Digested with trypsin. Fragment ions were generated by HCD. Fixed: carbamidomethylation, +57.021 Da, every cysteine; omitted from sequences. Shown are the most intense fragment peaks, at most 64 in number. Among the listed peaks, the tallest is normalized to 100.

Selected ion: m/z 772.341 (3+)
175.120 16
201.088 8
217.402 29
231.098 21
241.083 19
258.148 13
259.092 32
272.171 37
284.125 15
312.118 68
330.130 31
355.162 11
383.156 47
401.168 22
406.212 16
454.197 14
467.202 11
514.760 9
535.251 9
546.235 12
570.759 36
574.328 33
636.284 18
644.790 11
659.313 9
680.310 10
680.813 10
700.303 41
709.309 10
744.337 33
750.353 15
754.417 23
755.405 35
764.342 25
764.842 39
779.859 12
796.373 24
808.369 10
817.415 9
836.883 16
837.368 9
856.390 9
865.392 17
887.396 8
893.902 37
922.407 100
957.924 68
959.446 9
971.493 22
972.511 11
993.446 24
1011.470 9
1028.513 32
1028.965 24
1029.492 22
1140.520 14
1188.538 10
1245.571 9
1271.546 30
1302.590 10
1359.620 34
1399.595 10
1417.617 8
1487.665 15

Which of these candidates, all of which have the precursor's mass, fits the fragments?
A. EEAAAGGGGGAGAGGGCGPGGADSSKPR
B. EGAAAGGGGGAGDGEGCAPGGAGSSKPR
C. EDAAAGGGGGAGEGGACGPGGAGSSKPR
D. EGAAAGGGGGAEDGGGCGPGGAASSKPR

Final answer: A, EEAAAGGGGGAGAGGGCGPGGADSSKPR.

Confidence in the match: secure, 99%
Interpreted peaks: y1 175.120; y2 272.171; y5 574.328; y8 817.415; y10 971.493; y11 1028.513; y11++ 514.760; y12 1188.538; y13 1245.571; y14 1302.590; y15 1359.620; y15++ 680.310; y17 1487.665; y17++ 744.337; y18++ 779.859; y19++ 808.369; y20++ 836.883; y21++ 865.392; y22++ 893.902; y23++ 922.407; y24++ 957.924; y25++ 993.446; y26++ 1028.965; b2 259.092; b3 330.130; b4 401.168; b9 700.303; y11-NH3 1011.470; y21-H2O++ 856.390; b2-H2O 241.083; b3-H2O 312.118; b4-H2O 383.156; b5-H2O 454.197; a2 231.098; int(EA) 201.088; y15++ isotope 680.813